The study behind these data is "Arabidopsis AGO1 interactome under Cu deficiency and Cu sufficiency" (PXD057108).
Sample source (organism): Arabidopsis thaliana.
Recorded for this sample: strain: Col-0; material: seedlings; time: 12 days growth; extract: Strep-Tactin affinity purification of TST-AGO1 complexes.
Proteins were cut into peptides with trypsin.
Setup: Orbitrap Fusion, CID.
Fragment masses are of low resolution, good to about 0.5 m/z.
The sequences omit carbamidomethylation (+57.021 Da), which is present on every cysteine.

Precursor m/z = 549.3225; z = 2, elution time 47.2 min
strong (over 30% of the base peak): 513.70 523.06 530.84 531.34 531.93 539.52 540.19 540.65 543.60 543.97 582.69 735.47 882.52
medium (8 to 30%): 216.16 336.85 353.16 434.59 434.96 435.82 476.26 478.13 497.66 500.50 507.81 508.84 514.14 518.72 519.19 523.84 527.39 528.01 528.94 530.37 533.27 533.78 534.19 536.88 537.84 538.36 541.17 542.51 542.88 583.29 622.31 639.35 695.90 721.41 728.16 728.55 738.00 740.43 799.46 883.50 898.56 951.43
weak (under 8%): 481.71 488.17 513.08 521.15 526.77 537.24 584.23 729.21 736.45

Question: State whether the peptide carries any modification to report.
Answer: No modification to report.

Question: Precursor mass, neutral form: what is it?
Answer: (m/z − 1.00728) × 2 = 1096.630 Da.

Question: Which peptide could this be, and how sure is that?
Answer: SKFLGASLFK (prob. 99%)

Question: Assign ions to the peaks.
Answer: y(6) at 622.31, y(7) at 735.47, y(8) at 882.52, b(2) at 216.16, b(4) at 476.26, b(5) at 533.27, precursor-H2O^2+ at 540.19, y(7) iso1 at 736.45, y(8) iso1 at 883.50

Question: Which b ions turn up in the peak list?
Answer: b2, b4 and b5.

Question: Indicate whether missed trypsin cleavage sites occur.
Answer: The enzyme failed to cut after K2, giving a count of 1.

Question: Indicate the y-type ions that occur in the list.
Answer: y6, y7 and y8.